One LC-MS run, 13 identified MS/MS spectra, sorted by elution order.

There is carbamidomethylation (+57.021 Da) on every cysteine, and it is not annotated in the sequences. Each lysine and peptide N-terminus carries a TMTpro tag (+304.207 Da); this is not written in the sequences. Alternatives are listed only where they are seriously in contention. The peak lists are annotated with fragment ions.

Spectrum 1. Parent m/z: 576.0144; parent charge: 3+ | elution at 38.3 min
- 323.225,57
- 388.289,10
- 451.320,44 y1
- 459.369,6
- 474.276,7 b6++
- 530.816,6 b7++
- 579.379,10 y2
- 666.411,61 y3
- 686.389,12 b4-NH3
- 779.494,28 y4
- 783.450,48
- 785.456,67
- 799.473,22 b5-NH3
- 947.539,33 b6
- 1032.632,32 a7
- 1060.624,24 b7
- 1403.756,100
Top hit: ARGNIMLSQK, probability 90%
PTMs: only the fixed ones; Calculated mass: 1725.0217 Da; Protein match: Peroxisomal multifunctional enzyme type 2 (HSD17B4, P51659); Location: 716-725; Protein's organism: Homo sapiens

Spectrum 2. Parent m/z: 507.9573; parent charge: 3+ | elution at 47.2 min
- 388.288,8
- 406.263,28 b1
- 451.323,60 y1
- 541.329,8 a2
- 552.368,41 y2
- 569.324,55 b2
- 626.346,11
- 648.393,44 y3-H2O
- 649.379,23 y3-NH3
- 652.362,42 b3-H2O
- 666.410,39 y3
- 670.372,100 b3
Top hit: TYTWNTK, probability 99%
PTMs: only the fixed ones; Calculated mass: 1520.8484 Da; Protein match: Pre-mRNA-processing factor 40 homolog A (PRPF40A, O75400); Location: 387-393; Protein's organism: Homo sapiens

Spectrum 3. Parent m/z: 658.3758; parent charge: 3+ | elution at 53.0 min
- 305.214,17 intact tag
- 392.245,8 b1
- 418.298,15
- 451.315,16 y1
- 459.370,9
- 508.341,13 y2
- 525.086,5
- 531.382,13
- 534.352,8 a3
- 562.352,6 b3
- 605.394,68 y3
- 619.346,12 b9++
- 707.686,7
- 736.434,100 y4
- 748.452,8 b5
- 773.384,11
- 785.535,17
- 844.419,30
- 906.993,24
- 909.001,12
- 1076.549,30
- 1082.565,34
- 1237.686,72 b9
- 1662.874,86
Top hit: SGLSVRFADMPGK, probability 99%
PTMs: only the fixed ones; Calculated mass: 1972.1061 Da; Protein match: WW domain-binding protein 11 (WBP11, Q9Y2W2); Location: 304-316; Protein's organism: Homo sapiens

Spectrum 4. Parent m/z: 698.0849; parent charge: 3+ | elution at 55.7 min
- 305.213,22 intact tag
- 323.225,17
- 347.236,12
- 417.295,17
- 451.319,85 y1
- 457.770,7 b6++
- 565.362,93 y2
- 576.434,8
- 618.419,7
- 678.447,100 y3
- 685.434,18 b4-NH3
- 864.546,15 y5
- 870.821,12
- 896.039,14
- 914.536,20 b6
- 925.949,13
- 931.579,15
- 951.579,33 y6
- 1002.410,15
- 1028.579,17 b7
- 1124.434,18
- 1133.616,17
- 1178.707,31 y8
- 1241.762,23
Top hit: ARGLPDNISSVLNK, probability 99%
PTMs: only the fixed ones; Calculated mass: 2091.2297 Da; Protein match: UTP--glucose-1-phosphate uridylyltransferase (UGP2, Q16851); Location: 94-107; Protein's organism: Homo sapiens

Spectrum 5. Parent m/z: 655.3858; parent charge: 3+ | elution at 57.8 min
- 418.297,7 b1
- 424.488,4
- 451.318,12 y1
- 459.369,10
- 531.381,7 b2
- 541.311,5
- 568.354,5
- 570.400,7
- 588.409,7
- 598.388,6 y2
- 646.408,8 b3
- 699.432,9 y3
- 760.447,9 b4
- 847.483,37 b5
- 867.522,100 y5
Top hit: LLDNSHLPATFK, probability 99%
PTMs: only the fixed ones; Calculated mass: 1963.1388 Da; Protein match: Retinoic acid-induced protein 1 (RAI1, Q7Z5J4); Location: 1177-1188; Protein's organism: Homo sapiens

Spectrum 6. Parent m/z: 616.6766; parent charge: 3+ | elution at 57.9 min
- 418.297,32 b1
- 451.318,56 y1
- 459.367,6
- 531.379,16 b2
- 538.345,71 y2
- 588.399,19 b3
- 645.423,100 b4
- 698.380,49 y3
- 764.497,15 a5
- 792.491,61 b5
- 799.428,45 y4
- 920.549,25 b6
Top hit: LLGGFQETCSK, probability 99%
PTMs: only the fixed ones; Calculated mass: 1847.0108 Da; Protein match: Guanine nucleotide-binding protein-like 3 (GNL3, Q9BVP2); Location: 243-253; Protein's organism: Homo sapiens

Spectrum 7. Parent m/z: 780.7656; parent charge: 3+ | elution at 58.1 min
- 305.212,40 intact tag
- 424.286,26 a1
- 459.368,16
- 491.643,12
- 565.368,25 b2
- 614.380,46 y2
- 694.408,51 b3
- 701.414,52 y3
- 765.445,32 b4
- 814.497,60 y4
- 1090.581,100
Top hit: FIEAAQRYNELSYK, probability 90%
PTMs: only the fixed ones; Calculated mass: 2339.2771 Da; Protein match: COP9 signalosome complex subunit 4 (COPS4, Q9BT78); Location: 201-214; Protein's organism: Homo sapiens

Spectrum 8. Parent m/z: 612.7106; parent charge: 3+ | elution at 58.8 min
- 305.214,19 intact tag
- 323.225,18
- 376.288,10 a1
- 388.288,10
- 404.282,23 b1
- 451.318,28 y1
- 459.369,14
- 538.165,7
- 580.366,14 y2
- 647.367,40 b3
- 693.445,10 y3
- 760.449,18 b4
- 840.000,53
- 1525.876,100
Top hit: VNEILNRLEK, probability 95%
PTMs: only the fixed ones; Calculated mass: 1835.1126 Da; Protein match: Coiled-coil domain-containing protein 25 (CCDC25, Q86WR0); Location: 126-135; Protein's organism: Homo sapiens

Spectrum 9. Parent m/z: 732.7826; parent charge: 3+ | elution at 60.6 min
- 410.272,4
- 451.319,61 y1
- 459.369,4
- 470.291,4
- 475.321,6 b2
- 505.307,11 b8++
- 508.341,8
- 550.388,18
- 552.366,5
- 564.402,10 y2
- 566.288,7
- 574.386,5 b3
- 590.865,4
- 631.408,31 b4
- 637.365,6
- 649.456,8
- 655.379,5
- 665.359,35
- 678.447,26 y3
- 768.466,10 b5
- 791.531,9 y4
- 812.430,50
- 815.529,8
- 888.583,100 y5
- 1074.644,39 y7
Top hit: GIVGHVAALGEPLNIK, probability 99%
PTMs: only the fixed ones; Calculated mass: 2195.3287 Da; Protein match: cGMP-specific 3',5'-cyclic phosphodiesterase (PDE5A, O76074); Location: 228-243; Protein's organism: Homo sapiens

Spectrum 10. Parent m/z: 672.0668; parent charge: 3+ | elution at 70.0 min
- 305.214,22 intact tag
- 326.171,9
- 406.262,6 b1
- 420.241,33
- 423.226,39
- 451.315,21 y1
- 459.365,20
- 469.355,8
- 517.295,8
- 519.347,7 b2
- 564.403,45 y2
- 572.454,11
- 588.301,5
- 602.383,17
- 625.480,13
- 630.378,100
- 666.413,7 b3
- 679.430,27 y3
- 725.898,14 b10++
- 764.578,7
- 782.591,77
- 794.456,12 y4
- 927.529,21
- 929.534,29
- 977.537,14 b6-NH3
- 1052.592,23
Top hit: TLFGRDLLDDLK, probability 99%
PTMs: only the fixed ones; Calculated mass: 2013.1756 Da; Protein match: Annexin A5 (ANXA5, P08758); Location: 59-70; Protein's organism: Homo sapiens

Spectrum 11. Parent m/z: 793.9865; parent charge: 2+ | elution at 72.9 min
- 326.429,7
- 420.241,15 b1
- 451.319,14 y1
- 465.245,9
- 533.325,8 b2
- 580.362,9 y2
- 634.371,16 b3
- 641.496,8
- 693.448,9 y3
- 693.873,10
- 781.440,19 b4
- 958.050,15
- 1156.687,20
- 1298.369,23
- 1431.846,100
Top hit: DLTFLLEK, probability 98%
PTMs: only the fixed ones; Calculated mass: 1585.9576 Da; Protein match: Transient receptor potential cation channel subfamily A member 1 (TRPA1, O75762); Location: 1053-1060; Protein's organism: Homo sapiens

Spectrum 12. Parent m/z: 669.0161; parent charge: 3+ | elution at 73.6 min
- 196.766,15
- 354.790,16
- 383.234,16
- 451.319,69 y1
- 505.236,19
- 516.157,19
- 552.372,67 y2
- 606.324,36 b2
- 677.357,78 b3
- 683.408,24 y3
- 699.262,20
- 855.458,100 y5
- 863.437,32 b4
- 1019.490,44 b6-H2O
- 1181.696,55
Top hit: WDAWSSLGDMTK, probability 99%
PTMs: only the fixed ones; Calculated mass: 2004.0272 Da; Protein match: Acyl-CoA-binding domain-containing protein 5 (ACBD5, Q5T8D3); Location: 99-110; Protein's organism: Homo sapiens

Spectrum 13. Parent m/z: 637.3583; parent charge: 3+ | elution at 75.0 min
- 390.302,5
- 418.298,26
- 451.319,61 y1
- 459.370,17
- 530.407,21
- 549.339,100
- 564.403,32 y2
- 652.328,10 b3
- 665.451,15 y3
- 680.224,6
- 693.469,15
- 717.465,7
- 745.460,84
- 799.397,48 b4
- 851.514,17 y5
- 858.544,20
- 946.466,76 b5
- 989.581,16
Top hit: MESFFLGETLK, probability 99%
PTMs: only the fixed ones; Calculated mass: 1909.0516 Da; Protein match: Endoplasmic reticulum mannosyl-oligosaccharide 1,2-alpha-mannosidase (MAN1B1, Q9UKM7); Location: 656-666; Protein's organism: Homo sapiens

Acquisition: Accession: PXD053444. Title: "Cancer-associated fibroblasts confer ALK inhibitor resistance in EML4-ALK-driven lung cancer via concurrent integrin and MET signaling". Sample from Homo sapiens. Recorded for this sample: run type: fraction series; extract: whole proteome (no phospho-enrichment); tmt channels: vehicle (DMSO) or ALK inhibitor (AL1), monoculture or coculture with fibroblasts, 4 replicates each; fraction: 22. Proteolysis was carried out with trypsin. The experiment used Q Exactive as its mass spectrometer.